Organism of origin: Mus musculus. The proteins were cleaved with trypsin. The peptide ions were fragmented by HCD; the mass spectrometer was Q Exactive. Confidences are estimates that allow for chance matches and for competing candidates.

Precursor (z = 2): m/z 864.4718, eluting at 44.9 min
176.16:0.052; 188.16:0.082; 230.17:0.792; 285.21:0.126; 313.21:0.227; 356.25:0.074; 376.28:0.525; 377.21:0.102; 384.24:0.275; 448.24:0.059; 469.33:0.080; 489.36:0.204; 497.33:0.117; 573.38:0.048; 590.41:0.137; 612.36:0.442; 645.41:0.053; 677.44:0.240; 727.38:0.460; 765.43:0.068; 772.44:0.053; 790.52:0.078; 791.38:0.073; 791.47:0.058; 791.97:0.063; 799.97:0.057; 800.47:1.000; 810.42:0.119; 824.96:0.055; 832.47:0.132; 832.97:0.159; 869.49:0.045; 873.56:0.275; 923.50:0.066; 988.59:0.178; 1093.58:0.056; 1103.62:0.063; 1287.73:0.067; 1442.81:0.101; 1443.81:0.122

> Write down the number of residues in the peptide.
It has 11 residues.

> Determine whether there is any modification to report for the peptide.
Yes; a TMT 6/10/11-plex tag on the N-terminus, oxidation on M1, oxidation on M6 and a TMT 6/10/11-plex tag on K11.

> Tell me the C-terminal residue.
Lysine, K.

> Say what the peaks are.
376.28 → y1
489.36 → y2
590.41 → y3
677.44 → y4
790.52 → y5
377.21 → b1
448.24 → b2
791.38 → b5
573.38 → y3-NH3
873.56 → y6-CH4SO
988.59 → y7-CH4SO
1103.62 → y8-CH4SO
1287.73 → y10-CH4SO
384.24 → b2-CH4SO
497.33 → b3-CH4SO
612.36 → b4-CH4SO
727.38 → b5-CH4SO
832.47 → p-CH4SO 2+
230.17 → whole tag
832.97 → p-CH4SO 2+ isotope

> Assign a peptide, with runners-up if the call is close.
(tmt)-M(ox)ALDDM(ox)ISTLK(tmt)
Assignment confidence: 99%
Could also be: none found